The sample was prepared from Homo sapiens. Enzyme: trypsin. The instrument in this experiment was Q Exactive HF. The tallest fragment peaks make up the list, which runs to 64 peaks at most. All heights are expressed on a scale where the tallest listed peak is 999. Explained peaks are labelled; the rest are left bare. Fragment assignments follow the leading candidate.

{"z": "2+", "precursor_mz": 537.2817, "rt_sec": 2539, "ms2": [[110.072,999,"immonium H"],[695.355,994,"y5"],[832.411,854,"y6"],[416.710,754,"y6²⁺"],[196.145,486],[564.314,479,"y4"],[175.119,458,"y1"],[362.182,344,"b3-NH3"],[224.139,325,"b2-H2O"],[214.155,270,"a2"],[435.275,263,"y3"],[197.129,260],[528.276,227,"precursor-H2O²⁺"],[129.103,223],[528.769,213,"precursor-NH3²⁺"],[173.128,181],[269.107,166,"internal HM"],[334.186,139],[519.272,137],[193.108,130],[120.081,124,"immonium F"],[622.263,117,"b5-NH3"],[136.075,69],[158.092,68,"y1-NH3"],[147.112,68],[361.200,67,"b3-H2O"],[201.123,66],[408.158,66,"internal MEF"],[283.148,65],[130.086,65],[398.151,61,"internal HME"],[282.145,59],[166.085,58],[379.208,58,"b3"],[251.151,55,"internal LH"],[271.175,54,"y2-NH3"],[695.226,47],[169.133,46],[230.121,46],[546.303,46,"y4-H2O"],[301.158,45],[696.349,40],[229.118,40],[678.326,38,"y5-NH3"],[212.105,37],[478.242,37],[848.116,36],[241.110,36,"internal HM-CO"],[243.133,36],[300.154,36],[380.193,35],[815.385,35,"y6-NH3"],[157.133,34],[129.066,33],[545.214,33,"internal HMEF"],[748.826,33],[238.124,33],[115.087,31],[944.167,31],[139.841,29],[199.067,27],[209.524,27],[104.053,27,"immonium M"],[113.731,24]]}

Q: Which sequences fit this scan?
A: QLHMEFLR
Match confidence: confident, 99%

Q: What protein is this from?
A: S-methylmethionine--homocysteine S-methyltransferase BHMT2 (BHMT2, Q9H2M3), residues 58 to 65.